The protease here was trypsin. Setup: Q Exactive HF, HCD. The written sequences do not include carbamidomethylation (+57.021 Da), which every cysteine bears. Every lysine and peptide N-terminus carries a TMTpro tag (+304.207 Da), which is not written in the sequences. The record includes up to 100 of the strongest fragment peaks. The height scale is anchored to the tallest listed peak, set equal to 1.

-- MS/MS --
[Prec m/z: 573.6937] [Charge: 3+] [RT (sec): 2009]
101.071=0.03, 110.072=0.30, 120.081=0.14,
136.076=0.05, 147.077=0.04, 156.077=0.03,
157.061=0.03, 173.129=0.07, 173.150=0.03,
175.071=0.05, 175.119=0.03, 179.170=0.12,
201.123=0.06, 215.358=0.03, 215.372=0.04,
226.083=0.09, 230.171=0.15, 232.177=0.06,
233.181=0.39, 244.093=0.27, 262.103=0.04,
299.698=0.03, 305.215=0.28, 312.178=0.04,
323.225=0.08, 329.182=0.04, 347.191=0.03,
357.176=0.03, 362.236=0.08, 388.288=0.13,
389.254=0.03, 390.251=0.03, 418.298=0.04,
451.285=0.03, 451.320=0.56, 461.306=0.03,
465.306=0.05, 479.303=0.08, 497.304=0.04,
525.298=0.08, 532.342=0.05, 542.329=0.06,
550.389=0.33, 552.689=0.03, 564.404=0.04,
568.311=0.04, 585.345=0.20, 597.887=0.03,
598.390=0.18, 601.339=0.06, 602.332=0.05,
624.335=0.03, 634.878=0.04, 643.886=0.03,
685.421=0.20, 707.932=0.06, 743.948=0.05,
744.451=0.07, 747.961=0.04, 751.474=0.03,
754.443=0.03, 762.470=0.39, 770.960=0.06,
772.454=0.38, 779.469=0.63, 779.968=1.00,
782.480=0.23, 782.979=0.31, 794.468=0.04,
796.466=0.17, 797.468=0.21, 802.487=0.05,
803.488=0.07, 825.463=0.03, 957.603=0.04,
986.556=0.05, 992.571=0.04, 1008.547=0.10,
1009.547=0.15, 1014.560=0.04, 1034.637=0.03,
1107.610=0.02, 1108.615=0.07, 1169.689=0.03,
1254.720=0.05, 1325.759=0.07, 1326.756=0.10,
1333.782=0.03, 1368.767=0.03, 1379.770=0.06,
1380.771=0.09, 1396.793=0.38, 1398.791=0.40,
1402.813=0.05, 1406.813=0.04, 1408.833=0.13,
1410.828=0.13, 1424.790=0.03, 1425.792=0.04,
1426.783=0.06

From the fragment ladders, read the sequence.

The 3+ precursor at m/z 573.6937 corresponds to a neutral mass of 1718.059 Da.

y series (read from the C-terminus; start 19.018, water plus a proton):
y1 451.320: +432.302 = K(+304.21)
y2 550.389: +99.069 = V
y4 762.470: +212.081 = a gap (could be D + P, in either order)
From the final y ion to the whole peptide (MH+): 956.60 = residues not identified by this step

Starting from a proton (1.007), the b series reads from the N-terminus:
b1 362.236: +361.229 = G with the terminal +304.21
b2 525.298: +163.062 = Y
b3 957.603: +432.305 = K(+304.21)
b5 1169.689: +212.086 = a gap (could be D + P, in either order)
Difference between MH+ less water and the last b ion: 531.37 = a gap (could be K(+304.21) + V, in either order)

Reading, N- to C-terminus: GYK{212.086}VK (unresolved stretches are given as masses).

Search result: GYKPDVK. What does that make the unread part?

212.086 = PD (calculated 212.080)
Its calculated mass is 1718.055 Da, and the precursor gives 1718.059.

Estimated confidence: good
What each peak is: immonium Y (136.076), whole tag (305.215), b1 (362.236), y1 (451.320), b3++ (479.303), a2 (497.304), b2 (525.298), y2 (550.389), b5++ (585.345), y5++ (597.887), b6++ (634.878), y4-H2O (744.451), y4 (762.470), b3 (957.603), b5 (1169.689)